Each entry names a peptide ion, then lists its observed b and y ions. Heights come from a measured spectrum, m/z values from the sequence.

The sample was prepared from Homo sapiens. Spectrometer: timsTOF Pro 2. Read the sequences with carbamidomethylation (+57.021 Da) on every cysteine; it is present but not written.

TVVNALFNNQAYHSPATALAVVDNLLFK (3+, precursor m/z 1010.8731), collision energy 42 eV
294.181	57	y2
485.272	62	b5
598.356	45	b6
634.392	27	y5
736.430	97	y14++
749.419	51	y6
848.475	52	y16++
848.488	79	y7
859.467	32	b8
914.952	55	b17++
947.556	73	y8
1007.013	65	b19++
1018.593	36	y9
1042.532	73	b20++
1086.576	54	y20++
1143.598	58	y21++
1172.606	32	b11
1273.674	100	y23++
1303.762	49	y12
1369.219	100	b26++

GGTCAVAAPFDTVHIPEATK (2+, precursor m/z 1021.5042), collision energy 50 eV
376.129	80	b4
447.166	29	b5
545.293	61	y5
546.234	88	b6
617.271	43	b7
658.377	78	y6
688.308	50	b8
795.436	88	y7
995.552	100	y9
1110.579	62	y10
1257.647	37	y11
1354.700	80	y12
1384.631	39	b14
1425.737	51	y13
1496.774	51	y14

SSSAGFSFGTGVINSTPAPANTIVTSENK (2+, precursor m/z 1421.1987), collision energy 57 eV
477.230	100	y4
537.230	82	b6
578.278	87	y5
624.262	59	b7
677.346	66	y6
771.331	49	b8
929.400	87	b10
986.421	73	b11
1076.558	77	y10
1173.611	81	y11
1198.574	65	b13
1341.701	34	y13
1399.649	95	b15
1442.749	53	y14
1529.781	40	y15
1643.823	49	y16

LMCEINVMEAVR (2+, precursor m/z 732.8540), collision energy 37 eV
405.162	51	b3
474.267	35	y4
534.205	76	b4
605.308	40	y5
647.289	32	b5
704.376	50	y6
761.332	27	b6
818.419	100	y7
860.400	31	b7
931.503	36	y8
1060.546	24	y9
1120.484	36	b9
1220.576	16	y10

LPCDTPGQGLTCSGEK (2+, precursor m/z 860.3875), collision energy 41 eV
587.249	95	b5
681.287	100	y6
851.393	96	y8
1036.473	27	y10
1133.526	42	y11
1140.535	95	b11

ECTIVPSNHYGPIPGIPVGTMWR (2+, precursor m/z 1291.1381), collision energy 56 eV
391.128	88	b3
603.281	81	b5
846.429	44	y7
901.408	64	b8
959.513	41	y8
1038.467	100	b9
1113.587	49	y10
1201.531	56	b10
1380.746	58	y13
1543.809	66	y14

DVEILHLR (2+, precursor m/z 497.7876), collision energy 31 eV
288.203	63	y2
344.145	36	b3
425.262	58	y3
538.346	38	y4
651.430	39	y5
780.473	100	y6

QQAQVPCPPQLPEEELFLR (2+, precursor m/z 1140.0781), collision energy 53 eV
456.220	100	b4
555.289	73	b5
806.441	29	y6
812.372	88	b7
1032.536	16	y8
1134.536	35	b10
1145.620	31	y9

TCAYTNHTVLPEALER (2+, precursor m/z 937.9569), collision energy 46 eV
262.086	76	b2
304.162	100	y2
714.378	69	y6
926.531	68	y8
949.383	51	b8
1161.536	15	b10
1387.631	62	b12

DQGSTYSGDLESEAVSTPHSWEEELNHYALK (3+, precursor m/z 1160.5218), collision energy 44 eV
301.114	29	b3
331.234	59	y3
388.146	11	b4
739.289	57	b7
876.921	100	y14++
970.961	38	y16++
1056.013	56	y18++
1153.464	34	b11
1371.138	53	y24++
1496.186	55	y26++
1546.710	50	y27++

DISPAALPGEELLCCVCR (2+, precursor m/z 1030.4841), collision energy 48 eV
484.240	50	b5
555.277	100	b6
594.249	15	y4
668.361	34	b7
754.279	24	y5
867.363	16	y6
951.478	35	b10
980.447	18	y7
1295.554	31	y10
1392.607	23	y11
1505.691	10	y12

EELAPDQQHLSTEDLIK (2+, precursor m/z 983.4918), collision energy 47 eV
259.092	65	b2
372.177	10	b3
443.214	100	b4
540.266	22	b5
617.350	25	y5
718.398	32	y6
805.430	34	y7
911.411	52	b8
1048.469	19	b9
1311.690	52	y11
1523.770	18	y13

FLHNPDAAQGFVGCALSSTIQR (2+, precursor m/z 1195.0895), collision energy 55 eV
398.219	97	b3
416.262	44	y3
512.262	100	b4
517.309	63	y4
691.373	45	y6
724.341	77	b6
795.378	31	b7
866.416	32	b8
875.495	37	y8
994.474	5	b9
1035.525	33	y9
1198.564	38	b11
1395.705	24	y13